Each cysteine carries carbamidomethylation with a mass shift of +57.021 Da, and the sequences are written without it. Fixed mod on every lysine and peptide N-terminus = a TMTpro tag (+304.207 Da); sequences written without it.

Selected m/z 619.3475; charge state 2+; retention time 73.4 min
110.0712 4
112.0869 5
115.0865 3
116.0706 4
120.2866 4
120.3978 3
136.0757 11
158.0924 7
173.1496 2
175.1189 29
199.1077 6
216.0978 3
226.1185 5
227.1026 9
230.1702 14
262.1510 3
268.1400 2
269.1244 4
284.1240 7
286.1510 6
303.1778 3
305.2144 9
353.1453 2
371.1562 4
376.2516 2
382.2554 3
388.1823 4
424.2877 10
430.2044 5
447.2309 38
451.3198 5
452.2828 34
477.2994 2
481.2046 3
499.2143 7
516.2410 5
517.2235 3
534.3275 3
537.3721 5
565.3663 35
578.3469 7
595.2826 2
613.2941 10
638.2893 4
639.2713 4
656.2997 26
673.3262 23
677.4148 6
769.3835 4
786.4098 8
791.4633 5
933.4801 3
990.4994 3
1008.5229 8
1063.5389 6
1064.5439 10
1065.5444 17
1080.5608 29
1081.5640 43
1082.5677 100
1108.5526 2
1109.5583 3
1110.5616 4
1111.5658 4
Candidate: FIPEGSQR
Match confidence: 0.99
Modified residues: only the fixed ones
Chemical formula: C49[13C]7H89N13[15N]2O16
Mass error: +1.4 ppm
Explained intensity: 42%
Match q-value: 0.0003
Protein: Lysosomal acid glucosylceramidase (GBA1, P04062)
Precursor neutral mass: 1236.680 Da
Peak identities:
447.2309: y4
565.3663: b2
452.2828: b1
175.1189: y1
656.2997: y6-NH3
673.3262: y6
424.2877: a1
305.2144: whole tag
786.4098: y7
158.0924: y1-NH3
284.1240: PEG internal
499.2143: PEGSQ internal
286.1510: y2-NH3
537.3721: a2
112.0869: imm. R-NH3
791.4633: b4
430.2044: y4-NH3
371.1562: PEGS internal
769.3835: y7-NH3
303.1778: y2

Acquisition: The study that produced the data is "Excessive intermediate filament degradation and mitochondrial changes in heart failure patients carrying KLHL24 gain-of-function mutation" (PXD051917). The sample was taken from Homo sapiens. The proteins underwent trypsin digestion. The fragmentation method was HCD, and the measurements were made on Orbitrap Exploris 480.